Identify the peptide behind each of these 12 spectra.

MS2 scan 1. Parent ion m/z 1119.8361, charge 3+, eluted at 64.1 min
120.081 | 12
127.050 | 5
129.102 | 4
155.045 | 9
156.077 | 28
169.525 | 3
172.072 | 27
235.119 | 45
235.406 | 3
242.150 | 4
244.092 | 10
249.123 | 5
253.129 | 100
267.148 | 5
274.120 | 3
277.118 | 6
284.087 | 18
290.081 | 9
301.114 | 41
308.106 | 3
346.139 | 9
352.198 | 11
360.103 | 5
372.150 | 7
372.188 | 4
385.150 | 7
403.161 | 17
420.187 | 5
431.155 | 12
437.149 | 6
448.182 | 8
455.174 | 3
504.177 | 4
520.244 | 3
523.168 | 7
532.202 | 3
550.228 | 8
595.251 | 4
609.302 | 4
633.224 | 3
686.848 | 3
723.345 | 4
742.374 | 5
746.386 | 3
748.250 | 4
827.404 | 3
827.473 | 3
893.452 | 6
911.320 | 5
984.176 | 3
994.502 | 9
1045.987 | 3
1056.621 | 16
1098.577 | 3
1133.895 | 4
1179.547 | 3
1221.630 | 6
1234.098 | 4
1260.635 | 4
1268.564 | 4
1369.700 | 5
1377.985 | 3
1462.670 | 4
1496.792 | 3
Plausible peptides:
- GNEFFC(+57.02)EVDEDYIQDKFNLTGLNEQVPH [highly likely, 90%]
Mass error: -2.0 ppm; Residues whose order the peaks leave open: G1-N2, C6-D15, K16-F17, N18-L19, G21-L22, E24-Q25
Fragment matches: 120.081 = imm. F, 155.045 = b2-NH3, 156.077 = y1, 172.072 = b2, 235.119 = y2-H2O, 242.150 = internal IQ, 244.092 = internal NE, 249.123 = internal EF-CO, 253.129 = y2, 277.118 = internal EF, 284.087 = b3-NH3, 290.081 = internal C(+57.02)E, 301.114 = b3, 308.106 = internal FC(+57.02), 352.198 = y3, 360.103 = internal DED, 372.150 = internal NEQ, 372.188 = internal QDK, 420.187 = a4, 431.155 = b4-NH3, 437.149 = internal FC(+57.02)E, 448.182 = b4, 455.174 = internal FFC(+57.02), 504.177 = internal C(+57.02)EVD, 520.244 = internal DYIQ, 523.168 = internal DEDY, 595.251 = b5, 609.302 = y5, 723.345 = y6, 893.452 = y8, 994.502 = y9, 1179.547 = y20-NH3++, 1221.630 = y11, 1496.792 = y13

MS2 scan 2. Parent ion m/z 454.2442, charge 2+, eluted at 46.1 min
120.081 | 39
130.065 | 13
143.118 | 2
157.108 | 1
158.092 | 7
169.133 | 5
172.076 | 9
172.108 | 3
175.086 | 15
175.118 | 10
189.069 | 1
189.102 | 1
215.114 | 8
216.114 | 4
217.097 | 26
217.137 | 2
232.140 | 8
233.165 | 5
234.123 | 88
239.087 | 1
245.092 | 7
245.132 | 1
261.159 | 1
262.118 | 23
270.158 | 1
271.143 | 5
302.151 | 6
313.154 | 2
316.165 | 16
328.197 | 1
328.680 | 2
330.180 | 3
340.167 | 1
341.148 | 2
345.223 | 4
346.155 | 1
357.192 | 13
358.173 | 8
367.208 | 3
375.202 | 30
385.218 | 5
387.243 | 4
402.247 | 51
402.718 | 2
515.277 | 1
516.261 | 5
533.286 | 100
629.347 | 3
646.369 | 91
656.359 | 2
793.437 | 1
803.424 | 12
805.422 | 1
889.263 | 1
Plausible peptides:
- NFLMGIGR [almost certain, 99%]
Mass error: -0.8 ppm; Residues whose order the peaks leave open: none
Fragment matches: 120.081 = imm. F, 157.108 = y1-H2O, 158.092 = y1-NH3, 175.118 = y1, 189.069 = internal MG, 215.114 = y2-NH3, 217.137 = internal LM-CO, 232.140 = y2, 233.165 = internal FL-CO, 234.123 = a2, 245.092 = b2-NH3, 245.132 = internal LM, 261.159 = internal FL, 262.118 = b2, 302.151 = internal LMG, 328.197 = y3-NH3, 345.223 = y3, 357.192 = b3-H2O, 358.173 = b3-NH3, 375.202 = b3, 385.218 = y4-NH3, 402.247 = y4, 516.261 = y5-NH3, 533.286 = y5, 629.347 = y6-NH3, 646.369 = y6, 793.437 = y7

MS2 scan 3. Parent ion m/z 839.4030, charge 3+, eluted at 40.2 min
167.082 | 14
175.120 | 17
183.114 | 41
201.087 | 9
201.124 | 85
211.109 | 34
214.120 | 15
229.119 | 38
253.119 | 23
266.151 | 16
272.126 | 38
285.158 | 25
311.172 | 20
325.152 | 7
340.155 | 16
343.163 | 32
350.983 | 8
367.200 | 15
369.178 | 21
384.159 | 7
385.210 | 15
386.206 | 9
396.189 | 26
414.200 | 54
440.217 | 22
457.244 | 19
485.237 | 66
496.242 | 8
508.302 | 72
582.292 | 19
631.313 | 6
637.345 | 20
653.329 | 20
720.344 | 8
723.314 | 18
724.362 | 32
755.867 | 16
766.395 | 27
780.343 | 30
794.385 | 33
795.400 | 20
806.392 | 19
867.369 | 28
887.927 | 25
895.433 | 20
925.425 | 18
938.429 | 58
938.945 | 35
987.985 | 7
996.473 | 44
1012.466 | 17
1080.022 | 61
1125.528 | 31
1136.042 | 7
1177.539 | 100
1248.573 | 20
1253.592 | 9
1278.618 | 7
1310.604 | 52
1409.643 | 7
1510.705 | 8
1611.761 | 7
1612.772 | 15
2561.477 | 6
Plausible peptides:
- Q(+0.98)VEPSVTYTSLGQETEEEPHVR [almost certain, 99%]
Mass error: +6.2 ppm; Residues whose order the peaks leave open: Q1-V2, P4-S5, S10-L11, P19-V21
Fragment matches: 175.120 = y1, 201.124 = a2, 211.109 = b2-H2O, 229.119 = b2, 340.155 = b3-H2O, 385.210 = internal PSVT, 386.206 = internal SLGQ, 508.302 = y4, 637.345 = y5, 724.362 = b7-H2O, 755.867 = y13++, 766.395 = y6, 806.392 = y14++, 887.927 = y15++, 895.433 = y7, 938.429 = y16++, 987.985 = y17++, 996.473 = y8, 1080.022 = y19++, 1125.528 = y9, 1136.042 = y20-NH3++, 1253.592 = y10, 1310.604 = y11, 1510.705 = y13, 1611.761 = y14

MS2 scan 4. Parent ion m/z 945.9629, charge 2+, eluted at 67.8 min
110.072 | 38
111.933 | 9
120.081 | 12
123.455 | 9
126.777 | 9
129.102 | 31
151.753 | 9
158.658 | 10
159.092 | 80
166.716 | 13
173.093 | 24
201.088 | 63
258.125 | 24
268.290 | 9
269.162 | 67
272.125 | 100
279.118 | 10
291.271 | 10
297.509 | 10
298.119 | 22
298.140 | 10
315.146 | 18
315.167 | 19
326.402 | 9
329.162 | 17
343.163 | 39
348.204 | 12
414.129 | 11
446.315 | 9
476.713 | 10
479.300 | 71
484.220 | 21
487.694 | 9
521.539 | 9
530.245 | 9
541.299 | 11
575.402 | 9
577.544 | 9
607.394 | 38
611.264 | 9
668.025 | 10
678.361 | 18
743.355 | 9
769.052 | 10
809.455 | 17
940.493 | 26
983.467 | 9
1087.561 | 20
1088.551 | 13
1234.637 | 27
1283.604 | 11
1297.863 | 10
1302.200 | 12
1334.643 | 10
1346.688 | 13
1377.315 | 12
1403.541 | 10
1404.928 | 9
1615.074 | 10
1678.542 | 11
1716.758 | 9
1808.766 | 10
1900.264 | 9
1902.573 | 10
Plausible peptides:
- AEAAWQFFMSDKPLHL [almost certain, 99%]
Mass error: -1.2 ppm; Residues whose order the peaks leave open: A1-E2, W5-Q6, S10-D11, P13-L14, H15-L16
Fragment matches: 110.072 = imm. H, 120.081 = imm. F, 159.092 = imm. W, 173.093 = a2, 201.088 = b2, 258.125 = internal AW, 269.162 = y2, 272.125 = b3, 279.118 = internal FM, 315.146 = internal WQ, 315.167 = a4, 329.162 = internal AAW, 343.163 = b4, 348.204 = internal PLH, 479.300 = y4, 607.394 = y5, 809.455 = y7, 940.493 = y8, 1087.561 = y9, 1234.637 = y10

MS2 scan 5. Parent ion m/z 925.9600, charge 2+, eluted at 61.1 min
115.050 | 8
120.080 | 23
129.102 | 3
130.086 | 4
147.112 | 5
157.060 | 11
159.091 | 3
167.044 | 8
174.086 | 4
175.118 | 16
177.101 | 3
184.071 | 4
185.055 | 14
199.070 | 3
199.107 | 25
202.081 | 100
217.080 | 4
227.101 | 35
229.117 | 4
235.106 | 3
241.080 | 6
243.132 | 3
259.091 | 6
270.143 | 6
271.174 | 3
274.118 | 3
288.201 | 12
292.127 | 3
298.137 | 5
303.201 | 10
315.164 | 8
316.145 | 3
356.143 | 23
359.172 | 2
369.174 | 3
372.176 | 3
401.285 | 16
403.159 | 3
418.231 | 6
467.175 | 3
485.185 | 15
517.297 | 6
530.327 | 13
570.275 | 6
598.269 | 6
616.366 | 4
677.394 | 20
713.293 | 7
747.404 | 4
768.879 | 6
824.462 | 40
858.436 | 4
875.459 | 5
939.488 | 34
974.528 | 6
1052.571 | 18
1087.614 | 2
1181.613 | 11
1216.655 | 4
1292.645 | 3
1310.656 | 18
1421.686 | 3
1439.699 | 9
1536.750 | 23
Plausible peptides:
- SNLPEEELDFFEILR [almost certain, 99%]
Mass error: -2.3 ppm; Residues whose order the peaks leave open: S1-N2
Fragment matches: 120.080 = imm. F, 174.086 = a2, 175.118 = y1, 184.071 = b2-H2O, 185.055 = b2-NH3, 199.107 = internal PE-CO, 202.081 = b2, 227.101 = internal PE, 229.117 = internal LD, 241.080 = internal EE-H2O, 243.132 = internal EL, 259.091 = internal EE, 271.174 = y2-NH3, 288.201 = y2, 298.137 = b3-NH3, 315.164 = b3, 356.143 = internal PEE, 372.176 = internal EEL, 401.285 = y3, 485.185 = internal PEEE, 530.327 = y4, 598.269 = internal PEEEL, 677.394 = y5, 713.293 = internal PEEELD, 768.879 = y12++, 824.462 = y6, 939.488 = y7, 1052.571 = y8, 1181.613 = y9, 1292.645 = y10-H2O, 1310.656 = y10, 1421.686 = y11-H2O, 1439.699 = y11, 1536.750 = y12

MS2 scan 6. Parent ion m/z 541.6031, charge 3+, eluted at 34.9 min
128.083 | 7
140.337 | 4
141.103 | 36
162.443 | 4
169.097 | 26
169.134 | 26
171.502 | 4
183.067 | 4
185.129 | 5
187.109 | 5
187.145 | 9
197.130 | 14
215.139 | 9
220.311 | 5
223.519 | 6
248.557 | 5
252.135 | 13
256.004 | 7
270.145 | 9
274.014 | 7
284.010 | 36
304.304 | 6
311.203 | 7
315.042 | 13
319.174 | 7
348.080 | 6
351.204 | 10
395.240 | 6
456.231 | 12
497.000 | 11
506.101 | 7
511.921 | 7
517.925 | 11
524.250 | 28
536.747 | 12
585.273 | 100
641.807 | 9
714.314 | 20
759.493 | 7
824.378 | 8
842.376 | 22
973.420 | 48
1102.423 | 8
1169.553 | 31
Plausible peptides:
- APATLPVMQEEHGSR [almost certain, 98%]
Mass error: -0.5 ppm; Residues whose order the peaks leave open: A3-T4, G13-R15
Fragment matches: 141.103 = a2, 169.097 = b2, 169.134 = internal PV-CO, 187.145 = internal TL-CO, 197.130 = internal PV, 215.139 = internal TL, 252.135 = internal PAT-H2O, 270.145 = internal PAT, 319.174 = y3, 456.231 = y4, 517.925 = y14+++, 536.747 = y9++, 585.273 = y5, 641.807 = y11++, 714.314 = y6, 824.378 = y7-H2O, 842.376 = y7, 973.420 = y8, 1169.553 = y10

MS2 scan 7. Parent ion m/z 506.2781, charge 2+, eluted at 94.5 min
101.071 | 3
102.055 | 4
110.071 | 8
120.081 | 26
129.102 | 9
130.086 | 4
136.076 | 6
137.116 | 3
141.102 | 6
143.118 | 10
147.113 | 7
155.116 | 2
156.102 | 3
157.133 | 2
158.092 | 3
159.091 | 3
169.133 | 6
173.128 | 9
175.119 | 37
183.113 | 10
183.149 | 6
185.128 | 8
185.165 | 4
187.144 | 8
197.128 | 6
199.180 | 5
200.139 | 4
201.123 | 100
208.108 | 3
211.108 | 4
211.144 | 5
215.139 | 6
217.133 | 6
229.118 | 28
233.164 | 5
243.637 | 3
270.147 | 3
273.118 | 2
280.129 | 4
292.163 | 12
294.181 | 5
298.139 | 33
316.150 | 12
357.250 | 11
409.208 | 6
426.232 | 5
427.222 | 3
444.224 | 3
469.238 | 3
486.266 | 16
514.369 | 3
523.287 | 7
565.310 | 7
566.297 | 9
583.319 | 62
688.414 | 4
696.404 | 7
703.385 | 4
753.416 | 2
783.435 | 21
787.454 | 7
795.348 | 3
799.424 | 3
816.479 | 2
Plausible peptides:
- DLSLPPVDR [highly likely, 85%]
Mass error: +2.0 ppm; Residues whose order the peaks leave open: D1-L2, P6-D8
Fragment matches: 158.092 = y1-NH3, 169.133 = internal PV-CO, 175.119 = y1, 183.149 = internal LP-CO, 197.128 = internal PV, 201.123 = a2, 211.108 = b2-H2O, 211.144 = internal LP, 229.118 = b2, 243.637 = y4++, 273.118 = y2-NH3, 292.163 = y5++, 294.181 = internal PPV, 298.139 = b3-H2O, 316.150 = b3, 409.208 = internal PPVD, 469.238 = y4-NH3, 486.266 = y4, 565.310 = y5-H2O, 566.297 = y5-NH3, 583.319 = y5, 696.404 = y6, 783.435 = y7

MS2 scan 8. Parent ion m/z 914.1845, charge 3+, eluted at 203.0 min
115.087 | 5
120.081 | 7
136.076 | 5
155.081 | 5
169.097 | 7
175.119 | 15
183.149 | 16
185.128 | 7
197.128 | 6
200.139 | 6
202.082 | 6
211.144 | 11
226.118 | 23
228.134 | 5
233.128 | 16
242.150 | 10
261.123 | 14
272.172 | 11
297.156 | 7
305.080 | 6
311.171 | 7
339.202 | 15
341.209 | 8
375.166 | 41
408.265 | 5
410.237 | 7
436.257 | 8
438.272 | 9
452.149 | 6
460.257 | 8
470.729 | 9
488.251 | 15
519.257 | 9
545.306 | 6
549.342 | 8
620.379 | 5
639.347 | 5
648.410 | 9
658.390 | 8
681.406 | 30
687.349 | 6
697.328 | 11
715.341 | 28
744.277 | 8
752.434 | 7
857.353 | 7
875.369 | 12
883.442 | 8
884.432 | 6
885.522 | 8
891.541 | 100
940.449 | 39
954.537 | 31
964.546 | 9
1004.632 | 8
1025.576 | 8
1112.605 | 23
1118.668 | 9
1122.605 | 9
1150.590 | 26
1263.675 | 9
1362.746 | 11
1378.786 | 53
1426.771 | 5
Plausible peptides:
- PATGPYGAPAGPLIVPYNLPLPGGVVPR [highly likely, 90%]
Mass error: +7.5 ppm; Residues whose order the peaks leave open: P1-A2, T3-A8, P9-G11, P12-L13, P16-Y17, P20-L21, P22-V26
Fragment matches: 136.076 = imm. Y, 155.081 = internal GP, 169.097 = b2, 175.119 = y1, 183.149 = internal PL-CO, 197.128 = internal VP, 200.139 = internal NL-CO, 211.144 = internal PL, 226.118 = internal GAP, 228.134 = internal NL, 233.128 = internal PY-CO, 242.150 = a3, 261.123 = internal PY, 272.172 = y2, 297.156 = internal GAPA, 311.171 = internal PGGV, 339.202 = internal AGPL, 341.209 = y7++, 375.166 = internal PYN, 410.237 = internal PGGVV, 436.257 = internal PAGPL, 438.272 = internal NLPL, 488.251 = internal PYNL, 549.342 = internal PAGPLI, 681.406 = y7, 687.349 = a8, 697.328 = b8-H2O, 715.341 = b8, 891.541 = y9, 940.449 = b11, 1004.632 = y10, 1118.668 = y11, 1150.590 = b13, 1263.675 = b14, 1362.746 = b15, 1378.786 = y13

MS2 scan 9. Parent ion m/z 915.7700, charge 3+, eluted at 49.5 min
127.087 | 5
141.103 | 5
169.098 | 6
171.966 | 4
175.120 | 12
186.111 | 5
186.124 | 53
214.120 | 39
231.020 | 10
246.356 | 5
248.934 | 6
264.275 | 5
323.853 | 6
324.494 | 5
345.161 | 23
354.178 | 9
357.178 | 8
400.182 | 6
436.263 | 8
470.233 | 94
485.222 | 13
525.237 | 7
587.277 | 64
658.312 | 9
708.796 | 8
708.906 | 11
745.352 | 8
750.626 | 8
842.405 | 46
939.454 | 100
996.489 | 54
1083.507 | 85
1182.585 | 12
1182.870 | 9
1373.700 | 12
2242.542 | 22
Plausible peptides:
- (+42.01)-NKNVMSAFGLTDDQVSGPPSAPAEDR [highly likely, 90%]
Mass error: +6.2 ppm; Residues whose order the peaks leave open: N1-Q14, P22-D25
Fragment matches: 141.103 = internal AP-CO, 169.098 = internal AP, 175.120 = y1, 186.124 = internal NV-CO, 214.120 = internal NV, 345.161 = internal NVM, 470.233 = y9++, 587.277 = y5, 658.312 = y6, 745.352 = y7, 842.405 = y8, 939.454 = y9, 996.489 = y10, 1083.507 = y11, 1182.585 = y12

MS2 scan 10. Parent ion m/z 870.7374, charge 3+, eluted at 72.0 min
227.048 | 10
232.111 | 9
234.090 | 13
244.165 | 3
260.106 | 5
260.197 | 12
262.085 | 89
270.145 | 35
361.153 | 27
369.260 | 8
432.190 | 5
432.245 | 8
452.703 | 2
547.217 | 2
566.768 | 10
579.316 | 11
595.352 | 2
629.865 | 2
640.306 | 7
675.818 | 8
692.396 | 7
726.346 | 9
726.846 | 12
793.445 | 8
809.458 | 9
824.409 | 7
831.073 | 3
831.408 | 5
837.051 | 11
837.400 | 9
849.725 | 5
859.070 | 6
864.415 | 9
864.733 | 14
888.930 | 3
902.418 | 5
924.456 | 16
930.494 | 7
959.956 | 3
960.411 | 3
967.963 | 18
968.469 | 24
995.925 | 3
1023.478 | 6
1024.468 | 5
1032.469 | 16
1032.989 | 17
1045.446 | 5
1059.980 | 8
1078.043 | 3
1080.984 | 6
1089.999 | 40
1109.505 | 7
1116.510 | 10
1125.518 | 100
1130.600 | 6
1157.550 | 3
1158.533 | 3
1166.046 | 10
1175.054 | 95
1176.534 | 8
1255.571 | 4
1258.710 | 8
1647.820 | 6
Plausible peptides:
- TC(+57.02)VADESAENC(+57.02)DKSLHTLFGDKL [almost certain, 99%]
Mass error: +6.4 ppm; Residues whose order the peaks leave open: N10-D12, K13-L15, G20-D21, K22-L23
Fragment matches: 232.111 = internal C(+57.02)V-CO, 234.090 = a2, 260.106 = internal C(+57.02)V, 260.197 = y2, 262.085 = b2, 361.153 = b3, 432.190 = b4, 432.245 = y4, 547.217 = b5, 579.316 = y5, 629.865 = y11++, 692.396 = y6, 793.445 = y7, 824.409 = y14++, 837.051 = y22+++, 864.733 = prec-H2O+++, 888.930 = y15++, 924.456 = y16++, 930.494 = y8, 967.963 = y17++, 968.469 = y17++ M+1, 1023.478 = y18-H2O++, 1089.999 = y19++, 1116.510 = y20-H2O++, 1125.518 = y20++, 1166.046 = y21-H2O++, 1175.054 = y21++, 1258.710 = y11, 1647.820 = y14

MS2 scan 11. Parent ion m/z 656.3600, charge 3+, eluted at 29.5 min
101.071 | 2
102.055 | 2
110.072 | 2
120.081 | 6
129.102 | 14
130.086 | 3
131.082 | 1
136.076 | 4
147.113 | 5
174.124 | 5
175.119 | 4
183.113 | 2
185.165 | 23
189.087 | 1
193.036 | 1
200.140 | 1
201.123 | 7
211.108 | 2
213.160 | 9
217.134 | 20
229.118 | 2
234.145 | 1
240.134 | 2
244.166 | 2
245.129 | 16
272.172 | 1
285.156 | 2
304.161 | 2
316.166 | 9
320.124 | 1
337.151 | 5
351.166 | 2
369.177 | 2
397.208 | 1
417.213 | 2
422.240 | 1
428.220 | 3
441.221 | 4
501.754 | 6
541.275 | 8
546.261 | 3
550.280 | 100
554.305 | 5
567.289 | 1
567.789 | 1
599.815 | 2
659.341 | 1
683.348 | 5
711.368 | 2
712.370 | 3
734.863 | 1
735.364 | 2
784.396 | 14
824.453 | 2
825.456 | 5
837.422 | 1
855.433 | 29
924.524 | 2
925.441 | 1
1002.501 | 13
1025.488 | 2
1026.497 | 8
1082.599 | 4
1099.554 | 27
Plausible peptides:
- (+43.01)-DLQKKLVPFATELHER [almost certain, 98%]
Mass error: -2.8 ppm; Residues whose order the peaks leave open: D1-L6
Fragment matches: 101.071 = imm. Q, 102.055 = imm. E, 110.072 = imm. H, 120.081 = imm. F, 175.119 = y1, 185.165 = internal LV-CO, 213.160 = internal LV, 217.134 = internal PF-CO, 245.129 = internal PF, 304.161 = y2, 316.166 = internal PFA, 417.213 = internal PFAT, 428.220 = y7++, 441.221 = y3, 501.754 = y8++, 541.275 = y9-H2O++, 550.280 = y9++, 554.305 = y4, 599.815 = y10++, 659.341 = internal PFATEL, 683.348 = y5, 784.396 = y6, 837.422 = y7-H2O, 855.433 = y7, 1002.501 = y8, 1099.554 = y9

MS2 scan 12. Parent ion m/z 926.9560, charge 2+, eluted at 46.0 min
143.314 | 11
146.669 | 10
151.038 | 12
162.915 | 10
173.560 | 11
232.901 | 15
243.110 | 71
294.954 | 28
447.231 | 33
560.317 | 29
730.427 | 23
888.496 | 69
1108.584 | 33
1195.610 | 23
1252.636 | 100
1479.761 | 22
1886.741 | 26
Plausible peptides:
- NGAMGGLGSGYGTGLLSANR [highly likely, 90%]
Mass error: +4.2 ppm; Residues whose order the peaks leave open: N1-A3, G5-L7, G10-Y11, G12-T13, G14-L15, S17-R20
Fragment matches: 243.110 = b3, 447.231 = y4, 560.317 = y5, 730.427 = y7, 888.496 = y9, 1108.584 = y11, 1195.610 = y12, 1252.636 = y13, 1479.761 = y16

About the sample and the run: Species: Homo sapiens. Fragment ions were generated by HCD.